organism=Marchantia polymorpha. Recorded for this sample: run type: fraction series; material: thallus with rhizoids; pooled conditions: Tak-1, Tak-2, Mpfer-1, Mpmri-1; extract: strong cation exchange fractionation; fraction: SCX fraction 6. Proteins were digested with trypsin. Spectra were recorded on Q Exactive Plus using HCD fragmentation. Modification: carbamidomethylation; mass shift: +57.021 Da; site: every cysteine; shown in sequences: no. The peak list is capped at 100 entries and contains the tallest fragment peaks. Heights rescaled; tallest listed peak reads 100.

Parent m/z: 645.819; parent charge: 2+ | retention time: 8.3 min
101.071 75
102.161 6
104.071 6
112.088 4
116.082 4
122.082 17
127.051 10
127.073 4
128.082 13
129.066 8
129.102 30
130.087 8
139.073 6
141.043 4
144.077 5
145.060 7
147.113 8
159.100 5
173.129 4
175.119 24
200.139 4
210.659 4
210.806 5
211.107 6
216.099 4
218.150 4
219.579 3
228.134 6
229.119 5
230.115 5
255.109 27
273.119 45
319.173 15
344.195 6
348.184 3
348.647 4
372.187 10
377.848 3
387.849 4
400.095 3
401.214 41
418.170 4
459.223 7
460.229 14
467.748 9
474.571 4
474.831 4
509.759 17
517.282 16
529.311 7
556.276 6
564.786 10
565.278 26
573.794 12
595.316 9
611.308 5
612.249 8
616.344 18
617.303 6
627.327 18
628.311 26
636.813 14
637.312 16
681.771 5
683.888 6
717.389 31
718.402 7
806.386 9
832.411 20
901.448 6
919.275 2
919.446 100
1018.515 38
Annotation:
919.446,y8
101.071,Imm-Q
273.119,b3
401.214,y3
1018.515,y9
717.389,y6
255.109,b3-18
565.278,y10-17^2
175.119,y1
832.411,y7
616.344,y5
509.759,y9^2
637.312,prec-17^2
460.229,y8^2
636.813,prec-18^2
573.794,y10^2
564.786,y10-18^2
372.187,b4
127.051,b2-18
145.060,b2
529.311,y4
459.223,b5
344.195,a4
901.448,y8-18
228.134,int(QV)
617.303,y11^2
112.088,Imm-R-17
216.099,int(SQ)
200.139,int(QV-28)
Peptide matches: {"GSQVSDTSKPER": "very strong, 99%"}
Elemental formula: C51H87N17O22
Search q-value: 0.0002
Neutral mass: 1289.623 Da
Residues the ladder does not order: P10-E11